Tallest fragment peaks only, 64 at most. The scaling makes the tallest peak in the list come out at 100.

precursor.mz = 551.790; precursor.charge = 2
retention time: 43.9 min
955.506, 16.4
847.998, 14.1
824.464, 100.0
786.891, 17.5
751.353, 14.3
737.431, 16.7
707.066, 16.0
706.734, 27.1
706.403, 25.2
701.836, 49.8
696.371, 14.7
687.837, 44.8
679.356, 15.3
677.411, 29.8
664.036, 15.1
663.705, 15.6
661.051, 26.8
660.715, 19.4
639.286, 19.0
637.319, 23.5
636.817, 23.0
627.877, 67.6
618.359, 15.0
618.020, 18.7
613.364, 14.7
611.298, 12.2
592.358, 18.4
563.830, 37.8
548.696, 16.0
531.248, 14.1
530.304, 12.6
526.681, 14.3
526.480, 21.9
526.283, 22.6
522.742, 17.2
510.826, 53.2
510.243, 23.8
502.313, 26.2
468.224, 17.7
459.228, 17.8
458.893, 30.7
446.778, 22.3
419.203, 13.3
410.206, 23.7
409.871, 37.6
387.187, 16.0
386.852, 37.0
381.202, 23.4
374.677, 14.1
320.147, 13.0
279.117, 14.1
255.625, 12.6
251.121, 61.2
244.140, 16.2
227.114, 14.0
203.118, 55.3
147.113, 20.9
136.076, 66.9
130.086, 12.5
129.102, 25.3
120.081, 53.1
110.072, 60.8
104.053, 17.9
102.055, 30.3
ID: FMSSTVFRK
Probability correct: 99%
Other contenders: n/a
Modifications: none
Explained intensity: 20%
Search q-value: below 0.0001
Protein's organism: Mus musculus
Precursor neutral mass: 1101.565 Da
Order taken from the database: S4-R8
Fragment ions: [(824.46, "y7"), (251.12, "a2"), (120.08, "immonium F"), (129.10, "y1-H2O"), (147.11, "y1"), (104.05, "immonium M"), (737.43, "y6"), (955.51, "y8"), (279.12, "b2"), (130.09, "y1-NH3")]

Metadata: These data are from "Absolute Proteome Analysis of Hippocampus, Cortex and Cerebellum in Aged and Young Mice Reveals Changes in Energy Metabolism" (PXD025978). Material from Mus musculus was analysed. The sample: strain: C57BL/10J; extract: SDS lysate, MED FASP LysC and trypsin digest. Digestion protease: trypsin. The instrument in this experiment was Q Exactive HF; ions were fragmented by HCD.